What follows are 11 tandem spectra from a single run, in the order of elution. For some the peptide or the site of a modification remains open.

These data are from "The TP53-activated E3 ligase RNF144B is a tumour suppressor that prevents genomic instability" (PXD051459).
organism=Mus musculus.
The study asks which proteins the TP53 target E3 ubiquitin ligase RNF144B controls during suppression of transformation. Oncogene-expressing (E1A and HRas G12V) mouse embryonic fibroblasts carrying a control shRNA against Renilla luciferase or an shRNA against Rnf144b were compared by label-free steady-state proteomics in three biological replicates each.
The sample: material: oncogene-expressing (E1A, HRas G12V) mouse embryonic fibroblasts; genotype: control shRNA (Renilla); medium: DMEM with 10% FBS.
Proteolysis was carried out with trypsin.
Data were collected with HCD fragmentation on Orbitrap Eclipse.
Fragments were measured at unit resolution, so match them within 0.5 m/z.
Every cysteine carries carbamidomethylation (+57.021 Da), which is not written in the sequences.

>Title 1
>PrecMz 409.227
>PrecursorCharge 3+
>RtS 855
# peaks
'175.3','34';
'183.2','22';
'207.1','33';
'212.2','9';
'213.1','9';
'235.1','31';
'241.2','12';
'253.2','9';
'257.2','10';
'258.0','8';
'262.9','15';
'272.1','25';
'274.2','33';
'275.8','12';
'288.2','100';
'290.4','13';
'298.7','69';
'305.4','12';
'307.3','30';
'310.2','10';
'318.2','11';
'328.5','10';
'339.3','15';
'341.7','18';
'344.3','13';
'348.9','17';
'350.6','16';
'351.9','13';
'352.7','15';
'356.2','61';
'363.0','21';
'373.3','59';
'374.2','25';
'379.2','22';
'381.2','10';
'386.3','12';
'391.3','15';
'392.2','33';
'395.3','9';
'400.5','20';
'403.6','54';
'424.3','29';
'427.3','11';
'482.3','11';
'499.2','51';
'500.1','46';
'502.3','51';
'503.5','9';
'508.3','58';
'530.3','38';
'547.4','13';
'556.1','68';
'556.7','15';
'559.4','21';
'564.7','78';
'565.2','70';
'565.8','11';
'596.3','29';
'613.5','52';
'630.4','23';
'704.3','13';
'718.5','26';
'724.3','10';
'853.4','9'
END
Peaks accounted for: {"y2 +VR": 274.2, "y3 +V": 373.3, "y4 +E": 502.3, "y5 +Q": 630.4, "y8 2+ +RND": 508.3, "y9 2+ +L": 564.7, "b4 2+": 241.2, "b5 +D": 596.3, "b5 2+": 298.7, "b6 +Q": 724.3, "b6 2+": 363.0, "b7 +E": 853.4, "b7 2+": 427.3, "y2-NH3": 257.2, "a2": 183.2, "a3 or y8 3+": 339.3, "prec-H2O 3+": 403.6, "y4 M+1": 503.5}
Hits:
1) PLRNDQEVVR: high, 99%
PTMs: none
Molecular formula: C51H88N18O17
Calculated mass: 1224.6575 Da
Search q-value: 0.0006
Stretches of unproven order: R3-N4, V9-R10

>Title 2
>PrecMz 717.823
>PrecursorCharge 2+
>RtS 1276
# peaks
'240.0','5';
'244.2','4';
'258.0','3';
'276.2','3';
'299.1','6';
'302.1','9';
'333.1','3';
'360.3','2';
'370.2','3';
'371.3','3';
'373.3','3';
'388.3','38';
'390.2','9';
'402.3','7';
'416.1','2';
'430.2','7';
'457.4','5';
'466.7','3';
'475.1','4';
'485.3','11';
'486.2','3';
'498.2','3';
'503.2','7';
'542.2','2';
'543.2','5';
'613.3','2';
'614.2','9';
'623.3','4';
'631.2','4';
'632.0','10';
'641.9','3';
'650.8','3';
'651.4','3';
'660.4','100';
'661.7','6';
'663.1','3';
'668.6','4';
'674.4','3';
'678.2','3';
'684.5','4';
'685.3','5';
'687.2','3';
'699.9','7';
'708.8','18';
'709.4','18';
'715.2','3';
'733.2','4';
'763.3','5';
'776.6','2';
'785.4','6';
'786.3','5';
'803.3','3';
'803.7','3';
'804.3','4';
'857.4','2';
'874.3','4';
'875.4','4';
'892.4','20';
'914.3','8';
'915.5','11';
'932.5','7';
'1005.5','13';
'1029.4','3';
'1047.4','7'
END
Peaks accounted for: {"y3 +GRR": 388.3, "y6 +AGN(deam)": 631.2, "y13 2+": 660.4, "b3 +DGC": 333.1, "b4 +G": 390.2, "b7 +LET": 733.2, "b8 +A": 804.3, "b11 +AGN(deam)": 1047.4, "y3-H2O": 370.2, "y6-H2O": 613.3, "y7-NH3": 685.3, "y8-H2O": 785.4, "y9-NH3": 915.5, "b6-H2O": 614.2, "b7-H2O": 715.2, "b9-H2O": 857.4, "b11-H2O": 1029.4, "a5": 475.1, "b5-H2O or y4-H2O": 485.3, "y12 2+ or b6": 632.0, "prec-H2O 2+": 708.8}
Hits:
1) DGCGLETAAGN(deam)GRR: high, 99%
PTMs: deamidation on N11
Molecular formula: C54H91N21O23S
Calculated mass: 1433.6317 Da
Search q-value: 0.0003
Stretches of unproven order: G2-C3, L5-T7, A9-N11, G12-R14

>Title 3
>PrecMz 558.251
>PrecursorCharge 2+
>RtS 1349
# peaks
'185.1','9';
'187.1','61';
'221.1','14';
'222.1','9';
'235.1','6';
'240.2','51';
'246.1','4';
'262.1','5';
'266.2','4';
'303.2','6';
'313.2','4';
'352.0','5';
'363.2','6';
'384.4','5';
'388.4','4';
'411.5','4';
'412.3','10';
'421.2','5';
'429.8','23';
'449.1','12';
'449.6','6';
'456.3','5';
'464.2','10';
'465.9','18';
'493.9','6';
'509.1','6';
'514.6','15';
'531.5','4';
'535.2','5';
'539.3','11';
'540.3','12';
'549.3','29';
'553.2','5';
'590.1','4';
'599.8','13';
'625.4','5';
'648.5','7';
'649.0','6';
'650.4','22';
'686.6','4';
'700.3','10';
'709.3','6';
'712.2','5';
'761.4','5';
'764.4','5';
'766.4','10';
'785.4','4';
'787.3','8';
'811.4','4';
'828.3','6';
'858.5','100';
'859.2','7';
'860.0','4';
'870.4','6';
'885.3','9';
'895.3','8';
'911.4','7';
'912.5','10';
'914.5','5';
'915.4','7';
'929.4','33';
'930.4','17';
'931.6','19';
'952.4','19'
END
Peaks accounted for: {"y2 +PA": 187.1, "y5 +HQT": 553.2, "y6 +P": 650.4, "y7 +N": 764.4, "y8 +M": 895.3, "y9 +G": 952.4, "b2 +YG": 221.1, "b3 +M": 352.0, "b6 +NPH": 700.3, "b7 +Q": 828.3, "b8 +T": 929.4, "b4-NH3": 449.1, "b8-H2O": 911.4, "prec-H2O 2+": 549.3, "b8 M+1": 930.4}
Hits:
1) YGMNPHQTPA: high, 99%
PTMs: none
Molecular formula: C48H70N14O15S
Calculated mass: 1114.4866 Da
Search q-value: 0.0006
Termini: one end was not made by the enzyme
Stretches of unproven order: P9-A10

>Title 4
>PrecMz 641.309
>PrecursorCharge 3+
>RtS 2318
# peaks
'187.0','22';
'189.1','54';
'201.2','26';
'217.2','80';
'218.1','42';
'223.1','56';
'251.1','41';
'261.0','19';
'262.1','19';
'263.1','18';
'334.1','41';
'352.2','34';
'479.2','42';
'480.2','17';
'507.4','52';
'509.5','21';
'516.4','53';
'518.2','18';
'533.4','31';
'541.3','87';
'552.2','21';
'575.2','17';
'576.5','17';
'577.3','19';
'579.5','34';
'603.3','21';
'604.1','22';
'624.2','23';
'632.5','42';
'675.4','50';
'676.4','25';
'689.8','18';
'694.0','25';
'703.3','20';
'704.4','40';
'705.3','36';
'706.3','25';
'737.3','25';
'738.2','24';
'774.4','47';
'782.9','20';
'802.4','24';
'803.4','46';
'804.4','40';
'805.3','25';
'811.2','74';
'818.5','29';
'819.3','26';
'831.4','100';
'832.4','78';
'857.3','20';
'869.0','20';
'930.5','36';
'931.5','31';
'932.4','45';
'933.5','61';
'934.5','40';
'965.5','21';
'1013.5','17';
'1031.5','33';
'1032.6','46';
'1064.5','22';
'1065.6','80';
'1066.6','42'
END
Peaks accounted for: {"y6": 803.4, "y13 2+": 782.9, "y14 2+ +A": 818.5, "y16 2+ +EV": 932.4, "b2 +GE": 187.0, "b7": 703.3, "b8 +Q": 831.4, "y12-H2O 2+": 694.0}
Hits:
1) GEVACADQSSLHRHTPR as its M+1 isotope: medium, 65%
2) none of these: very low, 35%

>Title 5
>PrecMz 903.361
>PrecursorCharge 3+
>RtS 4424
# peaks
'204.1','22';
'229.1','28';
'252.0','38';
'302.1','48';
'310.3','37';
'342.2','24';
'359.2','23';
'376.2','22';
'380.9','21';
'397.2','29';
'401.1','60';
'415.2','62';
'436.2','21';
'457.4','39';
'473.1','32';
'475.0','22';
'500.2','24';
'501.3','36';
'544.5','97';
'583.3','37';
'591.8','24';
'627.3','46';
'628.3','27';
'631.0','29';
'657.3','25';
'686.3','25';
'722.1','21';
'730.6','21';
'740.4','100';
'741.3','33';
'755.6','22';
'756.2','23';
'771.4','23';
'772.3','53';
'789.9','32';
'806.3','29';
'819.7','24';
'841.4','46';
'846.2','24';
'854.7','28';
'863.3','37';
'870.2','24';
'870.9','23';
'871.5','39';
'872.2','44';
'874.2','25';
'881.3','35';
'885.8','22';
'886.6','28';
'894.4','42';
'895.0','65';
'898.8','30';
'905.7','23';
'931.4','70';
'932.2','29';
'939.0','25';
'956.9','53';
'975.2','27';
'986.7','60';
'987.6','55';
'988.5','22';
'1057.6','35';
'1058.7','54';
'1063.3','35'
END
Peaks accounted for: {"y2 +YK": 310.3, "y3 +F": 457.4, "y4 +S": 544.5, "y5 +L": 657.3, "y6 +N": 771.4, "y7 +C": 931.4, "y12 2+": 755.6, "b2 +HN": 252.0, "b3 +Y": 415.2, "b5 +PD": 627.3, "b6 +L": 740.4, "b7 +T": 841.4, "b3-H2O": 397.2, "b6 M+1": 741.3}
Hits:
1) HNYPDLTDQDCN(deam)GDMCNLSFYK: medium, 80%
2) HNYPDLTDQDCNGDMCN(deam)LSFYK: very low, 15%
The doubt is over which residue is modified.

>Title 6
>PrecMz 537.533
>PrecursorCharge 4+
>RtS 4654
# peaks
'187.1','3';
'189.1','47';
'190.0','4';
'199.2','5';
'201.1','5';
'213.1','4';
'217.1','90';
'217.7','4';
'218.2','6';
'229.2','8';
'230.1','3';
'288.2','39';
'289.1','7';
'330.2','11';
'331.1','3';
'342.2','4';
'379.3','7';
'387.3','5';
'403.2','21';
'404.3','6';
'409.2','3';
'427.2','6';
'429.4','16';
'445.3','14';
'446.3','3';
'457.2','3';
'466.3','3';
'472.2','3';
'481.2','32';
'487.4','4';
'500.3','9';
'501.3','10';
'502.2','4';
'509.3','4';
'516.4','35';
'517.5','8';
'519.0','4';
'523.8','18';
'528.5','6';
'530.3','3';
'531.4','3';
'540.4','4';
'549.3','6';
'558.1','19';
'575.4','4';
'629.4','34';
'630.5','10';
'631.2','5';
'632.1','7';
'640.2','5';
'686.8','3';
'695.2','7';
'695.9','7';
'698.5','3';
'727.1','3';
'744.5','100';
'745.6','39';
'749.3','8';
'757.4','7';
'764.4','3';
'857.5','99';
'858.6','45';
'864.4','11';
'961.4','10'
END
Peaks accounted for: {"y2 +LR": 288.2, "y3 +V": 387.3, "y4 +L": 500.3, "y6 +PC": 757.4, "y12 3+": 481.2, "b3 +RVF": 403.2, "b5 +GD": 575.4, "b8 +MTG": 864.4, "b9 2+ +H": 501.3, "b10 2+ +L": 558.1}
Hits:
1) RVFGDMTGHLFQPCLVLR as its M+1 isotope: high, 99%
PTMs: only the fixed ones
Molecular formula: C96H152N28O24S2
Calculated mass: 2145.0976 Da
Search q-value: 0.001
Stretches of unproven order: R1-F3, G4-D5, T7-G8, F11-Q12, P13-C14, L17-R18

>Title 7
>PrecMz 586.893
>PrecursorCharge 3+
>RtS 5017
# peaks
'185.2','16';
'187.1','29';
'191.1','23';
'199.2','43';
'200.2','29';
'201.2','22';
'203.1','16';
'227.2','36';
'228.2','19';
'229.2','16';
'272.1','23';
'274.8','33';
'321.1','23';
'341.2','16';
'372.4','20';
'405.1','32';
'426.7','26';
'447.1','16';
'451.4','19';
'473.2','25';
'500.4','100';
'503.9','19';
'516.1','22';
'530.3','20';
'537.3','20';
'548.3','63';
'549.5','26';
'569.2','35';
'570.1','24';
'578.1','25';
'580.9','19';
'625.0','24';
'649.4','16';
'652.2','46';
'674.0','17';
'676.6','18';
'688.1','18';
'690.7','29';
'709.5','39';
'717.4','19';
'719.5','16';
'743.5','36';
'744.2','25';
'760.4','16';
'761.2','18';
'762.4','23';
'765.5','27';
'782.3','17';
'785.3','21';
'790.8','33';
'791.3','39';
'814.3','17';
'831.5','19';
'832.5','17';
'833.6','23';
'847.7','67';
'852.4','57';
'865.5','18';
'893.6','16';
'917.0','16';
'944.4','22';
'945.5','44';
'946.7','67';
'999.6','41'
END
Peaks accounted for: -
Hits: no confident match

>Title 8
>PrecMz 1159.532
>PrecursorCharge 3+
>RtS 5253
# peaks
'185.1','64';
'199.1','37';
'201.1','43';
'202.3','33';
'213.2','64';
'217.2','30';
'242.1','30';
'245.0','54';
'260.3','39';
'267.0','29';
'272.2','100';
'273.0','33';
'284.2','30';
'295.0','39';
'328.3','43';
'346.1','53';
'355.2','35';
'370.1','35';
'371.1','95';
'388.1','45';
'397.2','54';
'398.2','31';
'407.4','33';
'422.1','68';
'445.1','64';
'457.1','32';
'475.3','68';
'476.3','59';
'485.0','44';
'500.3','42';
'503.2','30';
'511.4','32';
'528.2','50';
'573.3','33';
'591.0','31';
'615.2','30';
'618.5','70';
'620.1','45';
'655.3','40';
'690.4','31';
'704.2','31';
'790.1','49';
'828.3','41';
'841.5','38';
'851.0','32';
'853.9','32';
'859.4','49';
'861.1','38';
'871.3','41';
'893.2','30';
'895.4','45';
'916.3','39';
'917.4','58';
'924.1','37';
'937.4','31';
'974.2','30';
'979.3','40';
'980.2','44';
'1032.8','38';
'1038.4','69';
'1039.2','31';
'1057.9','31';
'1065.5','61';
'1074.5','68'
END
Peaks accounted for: {"y6": 841.5, "b3 +VN(deam)G": 272.2, "b4 +V": 371.1, "b22 2+": 974.2}
Hits:
1) VN(deam)GVSSGGGGVWSGAGSTGSQRTPLFETYSDWDR as its M+1 isotope: low, 40%
2) none of these: low, 60%

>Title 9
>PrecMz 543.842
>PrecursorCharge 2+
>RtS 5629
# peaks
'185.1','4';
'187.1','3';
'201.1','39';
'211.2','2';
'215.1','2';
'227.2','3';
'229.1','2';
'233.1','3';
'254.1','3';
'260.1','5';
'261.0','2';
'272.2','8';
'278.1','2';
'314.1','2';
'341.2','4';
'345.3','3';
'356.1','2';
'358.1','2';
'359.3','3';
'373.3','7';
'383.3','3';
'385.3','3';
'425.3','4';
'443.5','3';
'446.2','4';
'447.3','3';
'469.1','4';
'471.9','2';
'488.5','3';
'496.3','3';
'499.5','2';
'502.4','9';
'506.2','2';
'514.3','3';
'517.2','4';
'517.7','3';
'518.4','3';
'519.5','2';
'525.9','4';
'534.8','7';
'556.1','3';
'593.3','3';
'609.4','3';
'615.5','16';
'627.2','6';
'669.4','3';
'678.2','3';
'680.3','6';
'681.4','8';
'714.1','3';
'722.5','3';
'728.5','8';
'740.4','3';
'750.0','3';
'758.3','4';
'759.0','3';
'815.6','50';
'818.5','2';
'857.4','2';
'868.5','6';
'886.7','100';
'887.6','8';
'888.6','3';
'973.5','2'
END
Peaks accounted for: {"y2 +LK": 260.1, "y3 +L": 373.3, "y4 +E": 502.4, "y5 +L": 615.5, "y6 +L": 728.5, "y7 +S": 815.6, "y8 +A": 886.7, "b2 +SL": 201.1, "b3 +A": 272.2, "b4 +S": 359.3, "y8-H2O": 868.5, "b3-H2O": 254.1, "b4-H2O": 341.2, "y8 M+1": 887.6}
Hits:
1) SLASLLELLK: high, 99%
PTMs: none
Molecular formula: C50H91N11O15
Calculated mass: 1085.6696 Da
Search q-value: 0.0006
Termini: one end was not made by the enzyme
Stretches of unproven order: S1-L2, L9-K10

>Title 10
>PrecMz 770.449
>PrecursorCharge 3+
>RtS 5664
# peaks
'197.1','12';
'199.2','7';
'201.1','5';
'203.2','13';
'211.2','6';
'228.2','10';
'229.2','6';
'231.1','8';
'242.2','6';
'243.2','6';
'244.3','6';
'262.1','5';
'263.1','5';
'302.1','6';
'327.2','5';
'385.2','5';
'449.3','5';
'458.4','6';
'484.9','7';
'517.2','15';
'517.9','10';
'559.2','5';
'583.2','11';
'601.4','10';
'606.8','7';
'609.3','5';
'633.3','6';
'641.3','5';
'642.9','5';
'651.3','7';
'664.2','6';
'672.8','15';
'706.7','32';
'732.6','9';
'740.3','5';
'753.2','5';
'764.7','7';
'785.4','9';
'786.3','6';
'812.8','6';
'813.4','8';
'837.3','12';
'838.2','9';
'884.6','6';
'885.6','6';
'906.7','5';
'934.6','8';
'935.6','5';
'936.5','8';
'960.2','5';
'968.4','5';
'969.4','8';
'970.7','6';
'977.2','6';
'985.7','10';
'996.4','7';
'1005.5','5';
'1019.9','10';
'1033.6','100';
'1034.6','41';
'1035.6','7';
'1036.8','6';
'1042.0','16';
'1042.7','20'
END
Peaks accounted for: -
Hits: unassigned

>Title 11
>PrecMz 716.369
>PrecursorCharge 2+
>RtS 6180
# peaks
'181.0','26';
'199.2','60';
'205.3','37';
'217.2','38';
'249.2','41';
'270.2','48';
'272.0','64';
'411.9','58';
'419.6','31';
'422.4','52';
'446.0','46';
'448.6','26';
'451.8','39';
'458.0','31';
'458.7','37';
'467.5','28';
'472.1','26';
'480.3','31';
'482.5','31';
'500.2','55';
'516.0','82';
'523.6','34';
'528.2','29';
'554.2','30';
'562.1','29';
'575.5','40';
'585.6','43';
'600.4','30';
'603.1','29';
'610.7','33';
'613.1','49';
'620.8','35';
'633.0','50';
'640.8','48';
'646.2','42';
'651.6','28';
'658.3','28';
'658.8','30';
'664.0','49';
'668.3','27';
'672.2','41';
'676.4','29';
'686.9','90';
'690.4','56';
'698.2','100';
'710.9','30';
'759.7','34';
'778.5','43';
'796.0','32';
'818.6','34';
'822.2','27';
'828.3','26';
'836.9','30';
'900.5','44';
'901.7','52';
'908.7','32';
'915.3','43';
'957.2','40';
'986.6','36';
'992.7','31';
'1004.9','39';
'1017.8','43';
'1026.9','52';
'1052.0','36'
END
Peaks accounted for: -
Hits: no peptide assigned